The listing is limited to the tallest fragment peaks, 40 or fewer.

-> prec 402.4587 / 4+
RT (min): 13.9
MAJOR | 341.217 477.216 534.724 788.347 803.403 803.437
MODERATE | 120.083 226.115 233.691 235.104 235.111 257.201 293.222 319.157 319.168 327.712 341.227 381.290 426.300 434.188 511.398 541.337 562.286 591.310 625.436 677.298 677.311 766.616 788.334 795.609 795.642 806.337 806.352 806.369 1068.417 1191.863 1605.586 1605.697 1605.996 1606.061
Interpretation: LKALLDFEDKDGDK
Match probability: 0.99
Modified residues: none
Chemical formula: C71H115N17O25
Mass error: -12.0 ppm
Bonds covered: 8 of 13
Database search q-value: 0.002
Fragment ions:
y9++	534.724
y8++	477.216
y7-H2O	788.347
y6	677.311
imm(F)	120.083
y3	319.157
b6++	327.712
y4	434.188
y7	806.352
b4	426.300
y5	562.286

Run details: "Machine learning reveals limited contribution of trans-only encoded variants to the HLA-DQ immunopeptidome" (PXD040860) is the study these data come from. This one is from Homo sapiens. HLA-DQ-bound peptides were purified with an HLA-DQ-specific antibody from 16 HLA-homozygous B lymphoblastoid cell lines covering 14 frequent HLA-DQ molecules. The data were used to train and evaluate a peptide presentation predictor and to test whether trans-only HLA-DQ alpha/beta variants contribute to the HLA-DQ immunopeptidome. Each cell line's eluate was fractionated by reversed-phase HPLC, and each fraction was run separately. Experimental condition: run type: fraction series; strain: IHW09004; material: HLA-homozygous B lymphoblastoid cells; medium: RPMI with 15% fetal bovine serum and sodium pyruvate; extract: HLA-DQ-bound peptides (SPVL3 antibody affinity eluate); fraction: RP-HPLC fraction 20. Protease treatment was omitted before the peptides were measured. Instrument | TripleTOF 5600.